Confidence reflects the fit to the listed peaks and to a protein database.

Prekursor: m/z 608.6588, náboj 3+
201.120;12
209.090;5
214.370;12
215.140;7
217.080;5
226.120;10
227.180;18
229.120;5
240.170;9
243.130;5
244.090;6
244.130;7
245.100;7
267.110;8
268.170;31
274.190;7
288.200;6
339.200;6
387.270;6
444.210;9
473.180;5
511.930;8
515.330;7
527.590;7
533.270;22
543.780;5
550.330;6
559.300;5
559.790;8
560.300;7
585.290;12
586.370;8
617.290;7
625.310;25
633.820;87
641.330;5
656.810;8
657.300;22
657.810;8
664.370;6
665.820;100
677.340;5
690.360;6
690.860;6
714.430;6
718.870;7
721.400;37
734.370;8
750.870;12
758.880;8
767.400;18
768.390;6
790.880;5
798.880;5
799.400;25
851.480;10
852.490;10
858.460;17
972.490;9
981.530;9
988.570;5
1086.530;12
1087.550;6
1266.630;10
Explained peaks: y2 +VR 274.190; y3 +I 387.270; y4 +Y 550.330; y5 +N 664.370; y6 +G 721.400; y7 +H 858.460; y8 +N 972.490; y9 +N 1086.530; y9(2+) 543.780; y10(2+) +M[Oxidation] 617.290; y11(2+) +P 665.820; y13(2+) +GL 750.870; y14(2+) +P 799.400; y14(3+) 533.270; y10-CH4SO(2+) 585.290; y11-CH4SO 1266.630; y11-CH4SO(2+) 633.820; y11-NH3(2+) 657.300; y13-CH4SO(2+) 718.870; y14-CH4SO(2+) 767.400; y14-NH3(2+) 790.880; int. PM[Oxidation]NN 473.180
Likeliest peptide: ILPGLPM[Oxidation]NNHGNYIVR
Posterior probability: 0.98
Molecular formula: C81H130N24O22S; Calculated mass: 1822.9512 Da; Precursor error: +1.8 ppm; Explained intensity: 55%; Cleavages seen: 12 of 15; Species: Rattus norvegicus; Observed mass: 1822.955 Da; Termini: one end was not made by the enzyme

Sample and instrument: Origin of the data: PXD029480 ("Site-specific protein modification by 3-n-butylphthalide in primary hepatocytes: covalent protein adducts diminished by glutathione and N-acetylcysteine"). Taxonomy: Rattus norvegicus. The protein sample was treated with trypsin for digestion. The peptides were measured on Q Exactive HF-X.